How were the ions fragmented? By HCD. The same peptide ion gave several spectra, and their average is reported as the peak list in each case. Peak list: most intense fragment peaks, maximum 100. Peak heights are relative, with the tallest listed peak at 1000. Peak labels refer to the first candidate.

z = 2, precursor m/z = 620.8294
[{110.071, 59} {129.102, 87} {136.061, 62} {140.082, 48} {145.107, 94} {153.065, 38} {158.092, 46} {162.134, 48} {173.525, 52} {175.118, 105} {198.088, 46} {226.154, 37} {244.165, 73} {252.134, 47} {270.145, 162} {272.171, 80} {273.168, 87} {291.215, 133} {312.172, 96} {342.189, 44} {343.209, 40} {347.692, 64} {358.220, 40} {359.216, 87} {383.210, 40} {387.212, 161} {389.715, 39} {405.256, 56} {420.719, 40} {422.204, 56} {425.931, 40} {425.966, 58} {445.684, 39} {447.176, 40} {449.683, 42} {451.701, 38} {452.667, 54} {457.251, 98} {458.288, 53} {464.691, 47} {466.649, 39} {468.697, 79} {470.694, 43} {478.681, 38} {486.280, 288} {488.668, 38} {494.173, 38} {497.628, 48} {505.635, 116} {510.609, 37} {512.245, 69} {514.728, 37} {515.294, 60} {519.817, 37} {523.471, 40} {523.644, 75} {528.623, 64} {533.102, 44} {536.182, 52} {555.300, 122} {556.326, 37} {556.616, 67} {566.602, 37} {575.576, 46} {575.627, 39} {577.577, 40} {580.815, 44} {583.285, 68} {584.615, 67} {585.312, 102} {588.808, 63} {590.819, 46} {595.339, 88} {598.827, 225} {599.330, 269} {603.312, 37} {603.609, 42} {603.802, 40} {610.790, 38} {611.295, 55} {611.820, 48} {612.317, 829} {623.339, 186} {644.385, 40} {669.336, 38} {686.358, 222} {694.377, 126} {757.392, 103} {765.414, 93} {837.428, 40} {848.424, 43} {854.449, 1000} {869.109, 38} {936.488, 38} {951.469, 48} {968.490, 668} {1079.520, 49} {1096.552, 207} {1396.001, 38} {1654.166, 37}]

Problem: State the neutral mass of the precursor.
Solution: The expression (m/z − 1.00728) × 2 evaluates to 1239.644 Da.

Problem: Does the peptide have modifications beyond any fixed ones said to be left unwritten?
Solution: Affirmative: an iTRAQ 4-plex tag on the N-terminus.

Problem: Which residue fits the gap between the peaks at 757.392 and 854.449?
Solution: Gap 97.057: proline (P), residue mass 97.053.

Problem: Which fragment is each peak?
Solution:
mz,ion
175.118,y(1)
272.171,y(2)
343.209,y(3)
457.251,y(4)
585.312,y(5)
686.358,y(6)
757.392,y(7)
854.449,y(8)
968.490,y(9)
273.168,b(1)
387.212,b(2)
555.300,b(4)
158.092,y(1)-NH3
669.336,y(6)-NH3
837.428,y(8)-NH3
951.469,b(8)-H2O
359.216,a(2)
611.820,p-H2O(2+)
612.317,p-NH3(2+)
252.134,internal-PAT-H2O
270.145,internal-PAT
512.245,internal-PATQN
583.285,internal-PATQNA
145.107,whole tag

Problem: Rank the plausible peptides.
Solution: [iTRAQ4plex]-QNPATQNAPR
Certainty: very strong

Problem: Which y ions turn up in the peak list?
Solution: y1, y2, y3, y4, y5, y6, y7, y8 and y9.

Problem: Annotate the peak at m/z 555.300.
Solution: Peak at m/z 555.300, assigned b(4): the first 4 residues (QNPA), charge 1+.

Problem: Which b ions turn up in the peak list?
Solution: b1, b2 and b4.